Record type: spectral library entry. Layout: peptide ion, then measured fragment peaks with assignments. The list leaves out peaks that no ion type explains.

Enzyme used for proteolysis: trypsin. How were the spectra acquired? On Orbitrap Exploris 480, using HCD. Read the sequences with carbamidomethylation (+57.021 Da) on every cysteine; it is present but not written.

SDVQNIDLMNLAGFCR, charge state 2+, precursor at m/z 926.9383
101.071 = 11 [imm Q]; 175.119 = 10 [y1]; 203.065 = 6 [b2]; 228.134 = 16 [VQ internal]; 243.108 = 9 [QN internal]; 302.134 = 14 [b3]
335.149 = 11 [y2]; 430.193 = 10 [b4]; 482.214 = 6 [y3]; 527.209 = 14 [b5-NH3]; 539.238 = 33 [y4]; 544.235 = 19 [b5]
610.276 = 28 [y5]; 640.294 = 12 [b6-NH3]; 657.319 = 18 [b6]; 723.362 = 13 [y6]; 837.403 = 33 [y7]; 885.427 = 6 [b8]
968.443 = 40 [y8]; 1081.529 = 27 [y9]; 1130.520 = 9 [b10]; 1196.555 = 100 [y10]; 1243.600 = 4 [b11]; 1309.640 = 24 [y11]
1423.684 = 35 [y12]; 1551.735 = 5 [y13]; 1552.741 = 5 [y13 iso1]
Estimated confidence: 99%

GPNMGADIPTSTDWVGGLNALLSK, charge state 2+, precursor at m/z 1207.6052
234.144 = 7 [y2]; 269.123 = 5 [b3]; 347.228 = 8 [y3]; 400.162 = 6 [b4]; 511.195 = 6 [b6-NH3]; 528.222 = 7 [b6]
625.234 = 10 [b7-H2O]; 626.219 = 7 [b7-NH3]; 643.248 = 16 [b7]; 645.388 = 7 [y6]; 728.334 = 12 [a8]; 738.322 = 13 [b8-H2O]
739.307 = 28 [b8-NH3]; 756.331 = 35 [b8]; 781.403 = 10 [y15^2]; 815.497 = 4 [y8]; 872.513 = 21 [y9]; 971.594 = 6 [y10]
1157.666 = 8 [y11]; 1373.741 = 5 [y13]; 1460.780 = 7 [y14]; 1640.855 = 4 [y16-H2O]; 1658.872 = 100 [y16]; 1771.960 = 7 [y17]
1886.977 = 5 [y18]
Estimated confidence: 99%

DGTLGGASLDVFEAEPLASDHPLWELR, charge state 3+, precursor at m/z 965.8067
120.081 = 26 [imm F]; 173.057 = 12 [b2]; 175.119 = 18 [y1]; 246.108 = 17 [a3]; 256.092 = 48 [b3-H2O]; 274.103 = 95 [b3]
288.204 = 22 [y2]; 369.178 = 28 [b4-H2O]; 417.246 = 13 [y3]; 426.199 = 18 [b5-H2O]; 444.212 = 17 [b5]; 483.220 = 25 [b6-H2O]
501.232 = 15 [b6]; 554.255 = 22 [b7-H2O]; 572.270 = 16 [b7]; 603.331 = 10 [y4]; 641.286 = 11 [b8-H2O]; 659.298 = 10 [b8]
717.381 = 15 [y12^2]; 813.462 = 51 [y6]; 950.517 = 38 [y7]; 955.475 = 23 [y16^2]; 1005.013 = 9 [y17^2]; 1005.518 = 13 [y17^2 iso1]
1062.532 = 11 [y18^2]; 1063.025 = 28 [y18^2 iso1]; 1152.582 = 21 [y9]; 1162.578 = 17 [y20^2]; 1223.619 = 22 [y10]; 1255.137 = 30 [y23^2]
1433.760 = 100 [y12]; 1562.801 = 20 [y13]; 1633.849 = 20 [y14]
Estimated confidence: 99%

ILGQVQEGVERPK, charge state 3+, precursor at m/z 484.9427
101.071 = 31 [imm Q]; 102.055 = 39 [imm E]; 129.102 = 86 [y1-H2O]; 147.113 = 52 [y1]; 199.180 = 95 [a2]; 227.175 = 22 [b2]
244.165 = 34 [y2]; 605.329 = 100 [b11^2]; 613.827 = 68 [y11^2]; 685.398 = 66 [y6]; 814.441 = 49 [y7]; 942.499 = 47 [y8]
1041.562 = 25 [y9]
Estimated confidence: 99%

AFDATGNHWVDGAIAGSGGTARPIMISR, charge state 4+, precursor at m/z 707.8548
110.071 = 3 [imm H]; 120.081 = 52 [imm F]; 157.133 = 10 [AI-CO internal]; 159.092 = 5 [imm W]; 173.129 = 3 [IS-CO internal]; 175.118 = 9 [y1]
185.129 = 10 [AI internal]; 191.118 = 65 [a2]; 201.123 = 5 [IS internal]; 219.112 = 25 [b2]; 242.150 = 4 [GAI internal]; 244.093 = 6 [DGA internal]
263.101 = 6 [FD internal]; 334.139 = 24 [b3]; 405.175 = 4 [b4]; 579.823 = 13 [y11^2]; 623.342 = 13 [y12^2]; 627.772 = 3 [b12-NH3^2]
636.272 = 8 [b12^2]; 651.850 = 81 [y13^2]; 671.792 = 6 [b13^2]; 678.365 = 4 [y14-H2O^2]; 687.369 = 100 [y14^2]; 716.415 = 5 [y6]
743.911 = 24 [y15^2]; 779.428 = 3 [y16^2]; 807.937 = 15 [y17^2]; 808.748 = 3 [y24^3]; 832.425 = 5 [y25^3]; 865.454 = 24 [y18^2]
870.769 = 10 [y26^3]; 914.989 = 10 [y19^2]; 1000.441 = 4 [b9]; 1008.030 = 11 [y20^2]; 1099.506 = 5 [b10]; 1203.622 = 24 [y24-H2O^2]
1271.558 = 5 [b12]; 1342.576 = 27 [b13]
Estimated confidence: 99%